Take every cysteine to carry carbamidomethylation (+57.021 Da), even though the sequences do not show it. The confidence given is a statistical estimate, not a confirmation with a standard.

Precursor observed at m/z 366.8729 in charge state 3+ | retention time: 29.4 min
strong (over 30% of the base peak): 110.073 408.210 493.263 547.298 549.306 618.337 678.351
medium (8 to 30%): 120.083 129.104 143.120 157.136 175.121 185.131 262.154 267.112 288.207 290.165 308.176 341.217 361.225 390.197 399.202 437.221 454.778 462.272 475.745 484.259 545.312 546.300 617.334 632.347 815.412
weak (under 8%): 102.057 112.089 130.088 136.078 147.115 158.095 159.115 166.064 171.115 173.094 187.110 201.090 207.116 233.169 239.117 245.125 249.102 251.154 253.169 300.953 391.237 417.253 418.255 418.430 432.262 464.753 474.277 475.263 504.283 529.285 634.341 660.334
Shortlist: {"LGIHESTVSR": "99%"}
Calculated mass: 1097.5829 Da
Precursor error: +12.7 ppm
Share of listed intensity explained: 55%
Protein match: RNA polymerase factor sigma-54 (rpoN, A0AAW9K617)
Location: 343-352
Observed mass: 1097.597 Da
Stretches of unproven order: none
Fragment matches: y1 (175.121) | y2 (262.154) | y3 (361.225) | y4 (462.272) | y5 (549.306) | y6 (678.351) | y7 (815.412) | y7²⁺ (408.210) | y8²⁺ (464.753) | y9²⁺ (493.263) | b2 (171.115) | y1-NH3 (158.095) | y2-NH3 (245.125) | y6-H2O (660.334) | y7-H2O²⁺ (399.202) | y9-H2O²⁺ (484.259) | a2 (143.120) | int VS-CO (159.115) | int VS (187.110) | int HE-CO (239.117) | int HE-H2O (249.102) | int IH (251.154) | int HE (267.112) | int GIH (308.176) | int GIHE (437.221) | immonium E (102.057) | immonium H (110.073) | immonium R-NH3 (112.089)

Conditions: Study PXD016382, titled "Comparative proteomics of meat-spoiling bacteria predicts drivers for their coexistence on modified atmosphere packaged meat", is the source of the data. Experimental condition: material: bacterial cells; medium: meat simulation medium; time: exponential growth phase. Protein cleavage by trypsin. Recorded with HCD fragmentation (instrument: Q Exactive HF-X).